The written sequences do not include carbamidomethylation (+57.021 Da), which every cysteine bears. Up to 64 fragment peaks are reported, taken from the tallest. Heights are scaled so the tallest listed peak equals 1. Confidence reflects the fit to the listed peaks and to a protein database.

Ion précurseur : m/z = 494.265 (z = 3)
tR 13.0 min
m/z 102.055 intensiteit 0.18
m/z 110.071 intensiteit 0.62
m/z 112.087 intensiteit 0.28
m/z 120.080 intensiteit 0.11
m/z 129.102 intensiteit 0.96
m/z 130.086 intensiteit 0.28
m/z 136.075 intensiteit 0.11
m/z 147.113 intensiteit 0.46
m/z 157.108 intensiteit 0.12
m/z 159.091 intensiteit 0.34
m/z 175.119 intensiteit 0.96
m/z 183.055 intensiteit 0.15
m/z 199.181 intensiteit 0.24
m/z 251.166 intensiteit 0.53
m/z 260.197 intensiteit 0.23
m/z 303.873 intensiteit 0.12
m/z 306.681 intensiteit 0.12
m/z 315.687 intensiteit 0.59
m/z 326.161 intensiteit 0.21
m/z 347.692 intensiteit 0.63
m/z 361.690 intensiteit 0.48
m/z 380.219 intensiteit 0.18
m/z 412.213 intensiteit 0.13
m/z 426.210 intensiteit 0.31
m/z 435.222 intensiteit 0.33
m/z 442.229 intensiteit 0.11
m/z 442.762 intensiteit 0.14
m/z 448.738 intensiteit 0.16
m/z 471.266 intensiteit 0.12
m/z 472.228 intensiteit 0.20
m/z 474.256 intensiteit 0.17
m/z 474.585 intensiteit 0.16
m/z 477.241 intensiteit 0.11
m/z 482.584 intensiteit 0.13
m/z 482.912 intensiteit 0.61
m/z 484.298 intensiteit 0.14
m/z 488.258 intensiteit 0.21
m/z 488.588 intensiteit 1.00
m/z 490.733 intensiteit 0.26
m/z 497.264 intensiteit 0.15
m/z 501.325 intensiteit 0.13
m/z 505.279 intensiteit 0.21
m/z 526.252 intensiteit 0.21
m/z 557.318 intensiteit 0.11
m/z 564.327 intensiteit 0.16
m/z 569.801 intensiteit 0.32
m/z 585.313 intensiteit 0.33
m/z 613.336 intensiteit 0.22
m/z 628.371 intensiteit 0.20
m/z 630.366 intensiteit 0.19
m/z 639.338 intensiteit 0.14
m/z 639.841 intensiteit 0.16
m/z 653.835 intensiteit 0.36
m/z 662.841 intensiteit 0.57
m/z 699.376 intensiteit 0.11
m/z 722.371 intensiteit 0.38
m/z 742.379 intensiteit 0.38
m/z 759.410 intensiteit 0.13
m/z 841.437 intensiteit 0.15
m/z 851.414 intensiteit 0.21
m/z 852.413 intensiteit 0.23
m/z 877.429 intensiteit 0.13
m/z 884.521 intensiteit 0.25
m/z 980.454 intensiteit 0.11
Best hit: WRELHEEAVRR, 0.90; else RWELHEEAVRR, 0.10
The peaks leave doubt about the order of one residue pair.
Modified residues: none
Formula: C64H101N23O18
Theoretical neutral mass: 1479.7695 Da
Intensity explained: 58%
Measured neutral mass: 1479.773 Da
Residues whose order the peaks leave open: W1-R2, V9-R10
Ion assignments for the first candidate:
* 102.055 = imm E
* 110.071 = imm H
* 112.087 = imm R-NH3
* 157.108 = y1-H2O
* 159.091 = imm W
* 175.119 = y1
* 251.166 = y4^2
* 306.681 = y5-H2O^2
* 315.687 = y5^2
* 326.161 = b2-NH3
* 361.690 = b5^2
* 426.210 = b6^2
* 448.738 = y7^2
* 472.228 = b3
* 484.298 = y4-NH3
* 488.258 = prec-H2O^3
* 488.588 = prec-NH3^3
* 490.733 = b7^2
* 501.325 = y4
* 505.279 = y8^2
* 526.252 = b8^2
* 557.318 = a4
* 569.801 = y9^2
* 585.313 = b4
* 613.336 = y5-NH3
* 630.366 = y5
* 639.338 = y10-NH3^2
* 639.841 = y10-NH3^2 M+1
* 653.835 = b10^2
* 722.371 = b5
* 742.379 = y6-NH3
* 759.410 = y6
* 851.414 = b6
* 980.454 = b7

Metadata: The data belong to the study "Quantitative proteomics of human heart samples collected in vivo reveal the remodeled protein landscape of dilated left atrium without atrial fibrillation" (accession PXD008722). The sample was sourced from Homo sapiens. Experimental condition: material: right atrium biopsy; clinical group: mitral valve regurgitation; fraction: 7. Peptides were produced with trypsin as the protease. Fragmentation: HCD; instrument: Q Exactive.